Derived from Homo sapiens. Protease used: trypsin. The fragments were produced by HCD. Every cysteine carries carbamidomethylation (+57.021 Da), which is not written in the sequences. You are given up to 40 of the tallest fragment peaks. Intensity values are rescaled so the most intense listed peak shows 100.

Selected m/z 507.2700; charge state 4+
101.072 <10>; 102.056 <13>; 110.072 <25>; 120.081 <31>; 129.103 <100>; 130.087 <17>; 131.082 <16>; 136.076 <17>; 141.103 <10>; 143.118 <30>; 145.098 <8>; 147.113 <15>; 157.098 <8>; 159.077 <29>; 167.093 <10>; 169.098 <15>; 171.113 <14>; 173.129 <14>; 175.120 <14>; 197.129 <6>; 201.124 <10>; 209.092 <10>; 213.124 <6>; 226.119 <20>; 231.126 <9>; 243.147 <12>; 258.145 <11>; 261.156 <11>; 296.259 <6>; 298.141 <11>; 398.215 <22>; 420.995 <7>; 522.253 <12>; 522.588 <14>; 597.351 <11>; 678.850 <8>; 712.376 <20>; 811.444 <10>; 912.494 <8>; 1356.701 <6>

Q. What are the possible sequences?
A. TGVAVNKPAEFTVDAKHGGK
Estimated probability: 90%

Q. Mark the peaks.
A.
* 129.103 = y1-H2O
* 120.081 = immonium F
* 159.077 = b2
* 110.072 = immonium H
* 398.215 = y4
* 712.376 = y7
* 130.087 = y1-NH3
* 131.082 = y3++
* 147.113 = y1
* 102.056 = immonium E
* 243.147 = y3-H2O
* 258.145 = b3
* 298.141 = int PAE
* 597.351 = y6
* 261.156 = y3
* 811.444 = y8
* 678.850 = y13++
* 912.494 = y9
* 1356.701 = y13

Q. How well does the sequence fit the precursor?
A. m/z (calc) = 507.2734; error = -6.6 ppm.

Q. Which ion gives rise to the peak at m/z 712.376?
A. At m/z 712.376 the ion is y7, which denotes the last 7 residues (DAKHGGK), charge 1+.

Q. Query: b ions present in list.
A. b2 and b3.